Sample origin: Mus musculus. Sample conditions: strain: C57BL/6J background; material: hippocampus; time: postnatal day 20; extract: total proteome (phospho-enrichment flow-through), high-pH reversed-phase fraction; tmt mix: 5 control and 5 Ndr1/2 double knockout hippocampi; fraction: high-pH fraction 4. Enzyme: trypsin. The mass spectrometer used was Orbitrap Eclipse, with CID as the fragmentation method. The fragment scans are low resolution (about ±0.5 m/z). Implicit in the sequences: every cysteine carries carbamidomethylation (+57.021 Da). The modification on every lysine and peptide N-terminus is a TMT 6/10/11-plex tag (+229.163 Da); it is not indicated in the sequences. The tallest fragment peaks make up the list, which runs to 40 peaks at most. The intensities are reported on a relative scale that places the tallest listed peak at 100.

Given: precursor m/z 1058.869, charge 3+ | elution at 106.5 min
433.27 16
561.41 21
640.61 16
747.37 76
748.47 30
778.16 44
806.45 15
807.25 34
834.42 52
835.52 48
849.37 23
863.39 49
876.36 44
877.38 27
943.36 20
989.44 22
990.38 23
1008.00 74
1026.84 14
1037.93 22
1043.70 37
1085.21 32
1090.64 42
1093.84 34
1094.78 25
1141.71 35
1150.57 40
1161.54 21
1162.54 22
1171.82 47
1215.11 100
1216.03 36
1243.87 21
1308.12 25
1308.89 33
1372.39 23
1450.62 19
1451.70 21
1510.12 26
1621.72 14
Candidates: {"LRGYDYGPQFQGICEATLEGEQGK": "99%"}
Modifications: only the fixed ones | Monoisotopic mass: 3173.5857 Da | Share of listed intensity explained: 50% | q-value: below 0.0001 | Protein match: Fatty acid synthase (Fasn, P19096) | Location: 997-1020 | Measured neutral mass: 3173.585 Da
Assignments:
433.27,y2 +GK
561.41,y3 +Q
747.37,y5 +GE
876.36,y6 +E
989.44,y7 +L
1090.64,y8 +T
1161.54,y9 +A
1450.62,y11 +CE
834.42,b5
640.61,b9++
778.16,b11++ +FQ
863.39,b13++ +GI
943.36,b14++ +C
1093.84,b17++ +EAT
1150.57,b18++ +L
1308.12,b21++ +EGE
806.45,b12++ or a5
1162.54,y19-NH3++ or y19-H2O++
748.47,y5 iso1
877.38,y6 iso1
1451.70,y11 iso1